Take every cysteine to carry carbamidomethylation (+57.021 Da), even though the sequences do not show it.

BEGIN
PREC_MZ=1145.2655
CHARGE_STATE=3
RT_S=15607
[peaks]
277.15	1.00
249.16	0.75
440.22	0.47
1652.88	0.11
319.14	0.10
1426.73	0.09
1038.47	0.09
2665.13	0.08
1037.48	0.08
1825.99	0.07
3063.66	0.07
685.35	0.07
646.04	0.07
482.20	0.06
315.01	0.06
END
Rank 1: IYYINSAASFFAFIATLLYILHAFSIYYH isolated at M+1
Certainty: 85%
Other contenders: none
Modified residues: none | Calculated mass: 3431.7635 Da | Backbone bonds with an ion: 7 of 28 | Organism: Homo sapiens
Ion assignments: y2+ = 319.14, y3+ = 482.20, y8+ = 1037.48, y11+ = 1426.73, y13+ = 1652.88, b2+ = 277.15, b3+ = 440.22, a2+ = 249.16

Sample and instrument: Sample: Homo sapiens. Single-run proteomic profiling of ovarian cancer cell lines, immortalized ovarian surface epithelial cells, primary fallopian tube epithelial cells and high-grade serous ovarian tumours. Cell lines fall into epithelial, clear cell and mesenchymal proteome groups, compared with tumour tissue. Recorded for this sample: material: cell line; strain: CAOV3. Ions fragmented via HCD.